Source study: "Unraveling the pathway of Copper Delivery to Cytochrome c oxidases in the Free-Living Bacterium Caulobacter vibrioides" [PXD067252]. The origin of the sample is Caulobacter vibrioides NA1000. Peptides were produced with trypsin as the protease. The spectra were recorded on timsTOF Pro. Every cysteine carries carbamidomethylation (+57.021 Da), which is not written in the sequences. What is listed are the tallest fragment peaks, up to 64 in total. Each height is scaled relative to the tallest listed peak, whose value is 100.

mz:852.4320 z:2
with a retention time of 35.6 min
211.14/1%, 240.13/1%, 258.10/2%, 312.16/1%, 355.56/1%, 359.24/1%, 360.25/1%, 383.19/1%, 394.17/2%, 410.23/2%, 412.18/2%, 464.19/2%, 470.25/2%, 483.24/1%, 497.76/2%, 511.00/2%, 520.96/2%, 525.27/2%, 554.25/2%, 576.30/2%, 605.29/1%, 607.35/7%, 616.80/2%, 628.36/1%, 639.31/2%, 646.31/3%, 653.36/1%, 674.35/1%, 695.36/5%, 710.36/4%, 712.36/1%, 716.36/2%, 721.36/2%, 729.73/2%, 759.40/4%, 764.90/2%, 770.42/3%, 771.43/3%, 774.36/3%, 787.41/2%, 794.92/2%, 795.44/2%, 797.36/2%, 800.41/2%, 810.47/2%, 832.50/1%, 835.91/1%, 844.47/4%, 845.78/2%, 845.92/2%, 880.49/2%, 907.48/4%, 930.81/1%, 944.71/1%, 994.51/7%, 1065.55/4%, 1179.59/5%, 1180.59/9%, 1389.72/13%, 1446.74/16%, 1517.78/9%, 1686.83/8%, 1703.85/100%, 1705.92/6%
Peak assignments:
359.24  y3+
607.35  y5+
770.42  y6+
907.48  y7+
994.51  y8+
497.76  y8++
1065.55  y9+
1179.59  y10+
1389.72  y12+
695.36  y12++
1446.74  y13+
1517.78  y14+
759.40  y14++
794.92  y15++
258.10  b3+
412.18  b5+
525.27  b6+
639.31  b7+
710.36  b8+
394.17  b5-H2O+
1703.85  precursor+
Ranking:
1. DAAGPINASHYTFAIR - 99%
PTMs: none
Explained intensity: 67%
Bond coverage: 12 of 15
Source protein: Conserved hypothetical membrane protein (CCNA_00416, A0A0H3C5A2)
Species: Caulobacter vibrioides
Observed mass: 1702.849 Da